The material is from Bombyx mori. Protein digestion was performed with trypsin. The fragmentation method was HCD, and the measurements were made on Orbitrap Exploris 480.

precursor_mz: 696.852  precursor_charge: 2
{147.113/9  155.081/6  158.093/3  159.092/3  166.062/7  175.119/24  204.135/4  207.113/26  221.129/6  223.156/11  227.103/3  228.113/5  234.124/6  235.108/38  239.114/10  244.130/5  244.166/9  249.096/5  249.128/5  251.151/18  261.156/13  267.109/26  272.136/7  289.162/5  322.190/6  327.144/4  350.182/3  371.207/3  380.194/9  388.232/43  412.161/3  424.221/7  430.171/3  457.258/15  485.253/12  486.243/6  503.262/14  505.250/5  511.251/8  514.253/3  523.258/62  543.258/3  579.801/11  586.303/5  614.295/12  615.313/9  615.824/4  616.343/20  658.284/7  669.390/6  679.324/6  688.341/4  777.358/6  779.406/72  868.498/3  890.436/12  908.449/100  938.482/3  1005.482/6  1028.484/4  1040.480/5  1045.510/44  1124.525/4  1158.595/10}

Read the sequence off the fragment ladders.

For precursor m/z 696.852 and charge 2+: neutral mass 1391.689 Da.

y series, C-terminal end first, starting from the mass of water plus a proton (19.018):
y1 175.119: +156.101 = R
y2 289.162: +114.043 = N
y3 388.232: +99.070 = V
y4 503.262: +115.030 = D
y5 616.343: +113.081 = L/I
y6 779.406: +163.063 = Y
y7 908.449: +129.043 = E
y8 1045.510: +137.061 = H
y9 1158.595: +113.085 = L/I
Subtracting the last y ion from MH+: 234.10 = a gap, perhaps A + Y, or F + S, or H + P

Series: b; read from: N-terminus; start: a proton (1.007):
b2 235.108: +234.101 = a gap, perhaps A + Y, or F + S, or H + P
b4 485.253: +250.145 = a gap, perhaps H + L/I
b5 614.295: +129.042 = E
b6 777.358: +163.063 = Y
b7 890.436: +113.078 = L/I

From these steps alone: <gap 234.101>LHEYLDVNR. Mass does not tell L from I, so L stands for either.

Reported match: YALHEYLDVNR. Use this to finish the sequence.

234.101 Da is YA, whose residues add up to 234.100.
The peptide's calculated mass is 1391.683 Da.

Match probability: 99%
Peaks accounted for:
175.119	y1 +R
289.162	y2 +N
388.232	y3 +V
503.262	y4 +D
616.343	y5 +L
779.406	y6 +Y
908.449	y7 +E
1045.510	y8 +H
523.258	y8++
1158.595	y9 +L
579.801	y9++
615.313	y10++ +A
235.108	b2 +YA
485.253	b4 +LH
614.295	b5 +E
777.358	b6 +Y
890.436	b7 +L
158.093	y1-NH3
272.136	y2-NH3
371.207	y3-NH3
1028.484	y8-NH3
514.253	y8-H2O++
207.113	a2
457.258	a4
586.303	a5
688.341	prec-NH3++
223.156	int LH-CO
239.114	int HE-CO
251.151	int LH
267.109	int HE
322.190	int ALH
380.194	int LHE
412.161	int HEY-H2O
430.171	int HEY
543.258	int LHEY